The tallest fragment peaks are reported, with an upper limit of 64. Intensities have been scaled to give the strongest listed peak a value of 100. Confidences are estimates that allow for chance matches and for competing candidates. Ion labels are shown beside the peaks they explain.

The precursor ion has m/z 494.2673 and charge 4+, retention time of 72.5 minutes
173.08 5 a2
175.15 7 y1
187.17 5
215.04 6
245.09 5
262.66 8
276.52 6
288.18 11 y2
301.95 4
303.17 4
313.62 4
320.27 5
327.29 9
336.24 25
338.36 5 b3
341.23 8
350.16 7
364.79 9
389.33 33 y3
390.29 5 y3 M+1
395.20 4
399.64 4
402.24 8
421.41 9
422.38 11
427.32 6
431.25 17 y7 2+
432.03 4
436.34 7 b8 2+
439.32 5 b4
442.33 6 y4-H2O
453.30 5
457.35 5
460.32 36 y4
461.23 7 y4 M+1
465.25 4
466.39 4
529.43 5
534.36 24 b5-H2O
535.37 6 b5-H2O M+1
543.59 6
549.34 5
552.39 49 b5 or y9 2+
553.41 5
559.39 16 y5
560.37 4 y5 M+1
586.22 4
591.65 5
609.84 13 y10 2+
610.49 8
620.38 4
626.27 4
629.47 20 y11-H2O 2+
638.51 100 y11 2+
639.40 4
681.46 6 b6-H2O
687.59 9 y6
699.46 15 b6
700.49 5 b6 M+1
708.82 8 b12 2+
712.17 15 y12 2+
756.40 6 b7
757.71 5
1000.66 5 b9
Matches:
1. SLHTLFGDELC(+71.04)KVATLR, probability 0.90
Chemical formula: C87H144N24O26S | Calculated monoisotopic mass: 1973.0404 Da | Intensity explained: 66% | Bond coverage: 14 of 16 | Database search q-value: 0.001

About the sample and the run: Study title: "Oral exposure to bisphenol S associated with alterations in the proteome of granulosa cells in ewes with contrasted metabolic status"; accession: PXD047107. This sample is of Ovis aries origin. Recorded for this sample: strain: Ile-de-France; material: granulosa cells from preovulatory follicles; fraction: gel band 1. The protein sample was treated with trypsin for digestion. The measurements were made on LTQ Orbitrap Velos. Fragments were measured at unit resolution, so match them within 0.5 m/z.